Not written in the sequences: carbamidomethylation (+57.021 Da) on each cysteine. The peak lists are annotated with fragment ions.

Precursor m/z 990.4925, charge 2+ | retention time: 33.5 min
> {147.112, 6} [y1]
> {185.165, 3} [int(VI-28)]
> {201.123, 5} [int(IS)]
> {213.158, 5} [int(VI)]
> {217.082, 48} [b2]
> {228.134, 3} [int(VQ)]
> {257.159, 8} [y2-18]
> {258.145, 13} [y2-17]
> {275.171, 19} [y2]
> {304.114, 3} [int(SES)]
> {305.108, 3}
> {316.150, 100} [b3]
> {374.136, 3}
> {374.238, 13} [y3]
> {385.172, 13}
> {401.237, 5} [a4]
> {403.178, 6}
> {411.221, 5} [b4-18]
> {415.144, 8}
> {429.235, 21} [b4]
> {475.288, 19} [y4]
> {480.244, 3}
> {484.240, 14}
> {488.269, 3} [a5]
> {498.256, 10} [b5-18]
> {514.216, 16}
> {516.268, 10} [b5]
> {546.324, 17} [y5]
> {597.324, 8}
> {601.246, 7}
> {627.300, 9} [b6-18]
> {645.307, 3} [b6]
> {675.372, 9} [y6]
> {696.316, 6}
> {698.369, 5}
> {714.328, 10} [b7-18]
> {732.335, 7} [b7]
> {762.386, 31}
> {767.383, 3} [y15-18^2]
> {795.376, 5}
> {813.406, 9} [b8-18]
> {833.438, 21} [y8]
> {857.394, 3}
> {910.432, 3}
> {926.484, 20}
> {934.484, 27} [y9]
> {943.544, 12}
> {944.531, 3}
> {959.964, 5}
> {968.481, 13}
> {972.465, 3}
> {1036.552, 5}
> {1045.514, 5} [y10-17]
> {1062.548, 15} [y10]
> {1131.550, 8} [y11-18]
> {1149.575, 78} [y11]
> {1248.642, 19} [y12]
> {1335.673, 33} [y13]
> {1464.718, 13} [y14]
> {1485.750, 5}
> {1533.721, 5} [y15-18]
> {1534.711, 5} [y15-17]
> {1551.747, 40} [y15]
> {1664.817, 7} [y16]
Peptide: SEVISESVSQTASEATVQK
Probability correct: 99%
Runners-up: -
Theoretical neutral mass: 1978.9695 Da
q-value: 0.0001
Taxon: Psylliodes chrysocephalus

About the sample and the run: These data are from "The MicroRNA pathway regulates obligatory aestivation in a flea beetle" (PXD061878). Taxon: Psylliodes chrysocephalus. Sample details: material: whole body, adult females (pool of 4). Digestion: trypsin. Instrument and fragmentation method: Q Exactive, HCD.